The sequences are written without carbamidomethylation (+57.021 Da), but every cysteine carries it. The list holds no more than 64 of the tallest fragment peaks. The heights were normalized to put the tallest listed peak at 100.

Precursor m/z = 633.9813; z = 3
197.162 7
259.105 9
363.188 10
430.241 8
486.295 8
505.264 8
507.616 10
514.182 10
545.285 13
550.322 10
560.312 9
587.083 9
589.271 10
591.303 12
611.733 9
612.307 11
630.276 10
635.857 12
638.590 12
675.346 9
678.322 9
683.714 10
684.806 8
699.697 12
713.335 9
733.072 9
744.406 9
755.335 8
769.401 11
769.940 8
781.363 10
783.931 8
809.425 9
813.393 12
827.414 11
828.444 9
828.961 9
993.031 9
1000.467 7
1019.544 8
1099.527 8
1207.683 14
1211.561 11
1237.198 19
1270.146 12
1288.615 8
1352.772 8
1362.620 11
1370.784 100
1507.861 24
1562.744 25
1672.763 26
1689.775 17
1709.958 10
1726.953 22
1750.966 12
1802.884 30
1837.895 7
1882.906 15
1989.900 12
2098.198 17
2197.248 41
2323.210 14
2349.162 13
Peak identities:
- y3 +SEK, 363.188
- y5 +VE, 591.303
- y7 +HV, 827.414
- y13²⁺, 781.363
- y14 +Q, 1689.775
- y15 +L, 1802.884
- y7-H2O, 809.425
- y14-NH3, 1672.763
Suggested sequence: PLQAELCFNHVVESEK
Certainty: 60%
Also possible: something unlisted (prob. 40%)

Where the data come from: The origin of the sample is Mus musculus. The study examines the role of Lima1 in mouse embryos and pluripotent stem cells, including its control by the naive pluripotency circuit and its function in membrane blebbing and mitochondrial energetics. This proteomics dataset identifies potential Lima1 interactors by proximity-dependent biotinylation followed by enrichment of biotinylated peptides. Sample conditions: treatment: proximity-dependent biotinylation of Lima1 interactors; extract: anti-biotin antibody enrichment of biotinylated peptides. Digestion of the proteins employed trypsin. The mass spectrometer was timsTOF Pro. Peaks come from MaxQuant's processed lists, in which most multiply charged fragments are given as 1+.